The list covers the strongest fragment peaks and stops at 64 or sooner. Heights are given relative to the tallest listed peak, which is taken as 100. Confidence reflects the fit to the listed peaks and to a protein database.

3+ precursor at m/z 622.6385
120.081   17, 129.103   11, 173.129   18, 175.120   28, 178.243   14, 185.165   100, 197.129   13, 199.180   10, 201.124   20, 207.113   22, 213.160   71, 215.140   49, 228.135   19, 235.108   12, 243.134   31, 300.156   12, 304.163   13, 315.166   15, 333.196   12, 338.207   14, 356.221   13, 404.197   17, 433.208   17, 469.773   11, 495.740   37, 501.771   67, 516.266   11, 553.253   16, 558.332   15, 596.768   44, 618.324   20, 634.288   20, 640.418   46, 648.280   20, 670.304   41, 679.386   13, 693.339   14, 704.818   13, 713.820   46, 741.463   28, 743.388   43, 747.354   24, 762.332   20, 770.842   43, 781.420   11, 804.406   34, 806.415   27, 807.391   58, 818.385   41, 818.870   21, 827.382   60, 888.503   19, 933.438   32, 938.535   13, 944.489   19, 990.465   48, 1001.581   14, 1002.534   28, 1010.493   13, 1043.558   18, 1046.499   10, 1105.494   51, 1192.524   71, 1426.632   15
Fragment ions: 185.165 a2 | 213.160 b2 | 1192.524 y10 | 827.382 y14(2+) | 1105.494 y9 | 990.465 y8 | 713.820 y12(2+) | 596.768 y10(2+) | 770.842 y13(2+) | 670.304 y11(2+) | 818.385 y14-H2O(2+) | 495.740 y8(2+) | 804.406 y6 | 933.438 y7 | 175.120 y1 | 207.113 internal SF-CO | 818.870 y14-NH3(2+) | 618.324 y5 | 762.332 y13-NH3(2+) | 228.135 internal LN | 433.208 y3 | 120.081 imm F | 553.253 y9(2+) | 1426.632 y12 | 315.166 internal LNS | 304.163 y2 | 704.818 y12-H2O(2+) | 235.108 internal SF
Possible identities: {"IVLNSFSN(deam)GEWGKEER": "99%"}
Calculated mass: 1864.8955 Da
Share of listed intensity explained: 55%
Cleavages seen: 13 of 15
Taxon: Caenorhabditis elegans
Stretches of unproven order: I1-V2, G12-K13

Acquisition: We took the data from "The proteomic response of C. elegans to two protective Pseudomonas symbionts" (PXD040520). This sample is of Caenorhabditis elegans origin. Digestion: trypsin. Precursors were fragmented using HCD; instrument: Orbitrap Fusion Lumos.